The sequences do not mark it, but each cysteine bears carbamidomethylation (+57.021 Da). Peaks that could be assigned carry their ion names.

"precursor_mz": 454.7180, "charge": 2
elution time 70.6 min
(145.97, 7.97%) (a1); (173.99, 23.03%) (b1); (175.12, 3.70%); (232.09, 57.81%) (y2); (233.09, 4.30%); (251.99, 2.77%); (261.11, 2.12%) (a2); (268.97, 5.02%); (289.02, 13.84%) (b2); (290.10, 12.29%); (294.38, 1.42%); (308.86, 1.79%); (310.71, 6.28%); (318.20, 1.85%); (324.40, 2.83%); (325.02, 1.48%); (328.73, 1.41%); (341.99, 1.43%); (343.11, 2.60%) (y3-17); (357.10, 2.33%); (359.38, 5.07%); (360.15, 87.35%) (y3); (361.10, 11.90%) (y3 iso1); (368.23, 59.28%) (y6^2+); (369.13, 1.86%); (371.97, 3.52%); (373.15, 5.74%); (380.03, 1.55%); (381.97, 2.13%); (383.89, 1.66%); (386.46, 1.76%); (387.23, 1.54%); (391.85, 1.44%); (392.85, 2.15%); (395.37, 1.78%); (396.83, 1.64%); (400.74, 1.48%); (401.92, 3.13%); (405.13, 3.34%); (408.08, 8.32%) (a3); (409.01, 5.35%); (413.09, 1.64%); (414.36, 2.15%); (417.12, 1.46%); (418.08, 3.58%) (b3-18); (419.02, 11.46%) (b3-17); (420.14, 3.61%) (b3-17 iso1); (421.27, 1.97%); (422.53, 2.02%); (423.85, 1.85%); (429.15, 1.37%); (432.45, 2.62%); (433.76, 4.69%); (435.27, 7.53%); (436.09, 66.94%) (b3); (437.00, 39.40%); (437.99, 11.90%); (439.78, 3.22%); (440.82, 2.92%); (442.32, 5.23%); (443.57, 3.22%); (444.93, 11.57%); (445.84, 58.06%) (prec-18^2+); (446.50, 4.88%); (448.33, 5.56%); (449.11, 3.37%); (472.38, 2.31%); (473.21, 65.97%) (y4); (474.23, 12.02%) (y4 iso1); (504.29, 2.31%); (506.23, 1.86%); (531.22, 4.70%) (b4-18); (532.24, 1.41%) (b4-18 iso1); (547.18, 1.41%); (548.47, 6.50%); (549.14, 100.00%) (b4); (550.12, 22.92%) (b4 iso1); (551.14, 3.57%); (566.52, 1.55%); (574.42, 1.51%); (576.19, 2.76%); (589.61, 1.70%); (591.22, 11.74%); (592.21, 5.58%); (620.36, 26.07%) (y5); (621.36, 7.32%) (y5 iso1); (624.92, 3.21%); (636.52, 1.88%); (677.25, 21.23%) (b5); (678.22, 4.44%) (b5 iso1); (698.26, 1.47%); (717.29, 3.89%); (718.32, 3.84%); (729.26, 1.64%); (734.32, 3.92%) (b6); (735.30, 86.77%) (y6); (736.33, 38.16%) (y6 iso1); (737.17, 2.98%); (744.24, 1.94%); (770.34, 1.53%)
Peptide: [+42.0106]-MDFLQGR
ID confidence: 99%
Modifications: acetylation on the N-terminus; Formula: C39H61N11O12S; Explained intensity: 75%; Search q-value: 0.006; Neutral mass: 907.421 Da; Order not shown by the fragments: none

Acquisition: Protease used: trypsin. Fragmentation was done with CID. Fragments were measured at unit resolution, so match them within 0.5 m/z.